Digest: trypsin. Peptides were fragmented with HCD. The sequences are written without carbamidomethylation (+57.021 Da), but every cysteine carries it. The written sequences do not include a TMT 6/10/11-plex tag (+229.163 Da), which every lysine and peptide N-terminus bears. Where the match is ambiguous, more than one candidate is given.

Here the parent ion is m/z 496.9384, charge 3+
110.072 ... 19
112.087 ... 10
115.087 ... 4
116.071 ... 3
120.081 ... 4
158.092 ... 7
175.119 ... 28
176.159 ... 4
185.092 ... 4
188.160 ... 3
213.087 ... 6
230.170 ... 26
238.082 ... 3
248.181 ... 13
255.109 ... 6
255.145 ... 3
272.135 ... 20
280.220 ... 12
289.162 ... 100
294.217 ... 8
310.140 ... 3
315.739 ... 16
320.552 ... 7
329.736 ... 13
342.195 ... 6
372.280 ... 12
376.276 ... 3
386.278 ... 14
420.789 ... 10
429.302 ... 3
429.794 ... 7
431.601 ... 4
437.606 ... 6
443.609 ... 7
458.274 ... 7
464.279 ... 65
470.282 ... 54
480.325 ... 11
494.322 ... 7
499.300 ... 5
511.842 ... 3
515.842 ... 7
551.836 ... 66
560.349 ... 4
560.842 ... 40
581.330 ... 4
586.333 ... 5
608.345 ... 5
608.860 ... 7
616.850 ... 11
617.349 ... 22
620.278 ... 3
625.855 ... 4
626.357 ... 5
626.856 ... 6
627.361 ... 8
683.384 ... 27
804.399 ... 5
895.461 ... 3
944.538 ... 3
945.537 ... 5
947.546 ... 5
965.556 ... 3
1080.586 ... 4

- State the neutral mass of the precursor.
  1487.793 Da, i.e. (m/z − 1.00728) × 3.

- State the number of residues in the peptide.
  8 residues.

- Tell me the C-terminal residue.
  Arginine, written R.

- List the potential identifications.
  KALS(ph)FDNR
Match probability: 0.99
Other contenders: none

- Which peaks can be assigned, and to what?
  {"289.162": "y2", "551.836": "b6-H3PO4²⁺", "464.279": "parent-H3PO4³⁺", "175.119": "y1", "230.170": "cleaved tag", "272.135": "y2-NH3", "386.278": "b3²⁺", "329.736": "b2²⁺", "420.789": "b4-H3PO4²⁺", "112.087": "Imm-R-NH3", "294.217": "b1²⁺", "158.092": "y1-NH3", "494.322": "b5-H3PO4²⁺", "608.860": "b7-H3PO4²⁺", "804.399": "y7-H3PO4", "120.081": "Imm-F", "620.278": "y5-H3PO4"}